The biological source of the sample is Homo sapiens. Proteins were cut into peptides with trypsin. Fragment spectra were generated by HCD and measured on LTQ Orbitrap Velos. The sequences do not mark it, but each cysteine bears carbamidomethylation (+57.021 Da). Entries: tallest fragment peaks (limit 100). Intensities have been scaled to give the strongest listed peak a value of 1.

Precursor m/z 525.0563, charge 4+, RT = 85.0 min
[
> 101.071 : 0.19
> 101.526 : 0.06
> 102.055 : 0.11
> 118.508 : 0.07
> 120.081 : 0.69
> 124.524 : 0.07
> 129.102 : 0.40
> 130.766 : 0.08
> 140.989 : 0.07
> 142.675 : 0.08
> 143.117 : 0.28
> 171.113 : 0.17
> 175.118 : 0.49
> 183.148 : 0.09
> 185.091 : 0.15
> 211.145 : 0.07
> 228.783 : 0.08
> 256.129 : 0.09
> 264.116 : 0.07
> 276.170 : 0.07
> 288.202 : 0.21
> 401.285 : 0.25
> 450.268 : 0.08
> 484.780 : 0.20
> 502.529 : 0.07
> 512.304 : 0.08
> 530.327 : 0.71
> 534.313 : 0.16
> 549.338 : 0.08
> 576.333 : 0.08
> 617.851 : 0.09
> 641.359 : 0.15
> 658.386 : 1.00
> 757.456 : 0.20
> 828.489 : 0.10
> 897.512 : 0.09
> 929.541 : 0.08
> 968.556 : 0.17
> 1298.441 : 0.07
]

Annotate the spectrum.
175.118 (y1 +R), 288.202 (y2 +L), 401.285 (y3 +L), 530.327 (y4 +E), 658.386 (y5 +Q), 757.456 (y6 +V), 828.489 (y7 +A), 929.541 (y8 +T), 276.170 (b2 +FK), 897.512 (b8), 968.556 (b9 +A), 484.780 (b9(2+)), 534.313 (b10(2+) +V), 641.359 (y5-17), 143.117 (int. AV-28), 171.113 (int. AV), 183.148 (int. PL-28), 211.145 (int. PL), 450.268 (int. PPLAA), 549.338 (int. PPLAAV), 101.071 (imm. Q), 102.055 (imm. E), 120.081 (imm. F)

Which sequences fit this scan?
FKKDPPLAAVTTAVQELLR
Estimated probability: 98%
Alternative assignments: none

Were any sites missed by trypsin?
Cleavage was missed after K2 and K3, for a total of 2.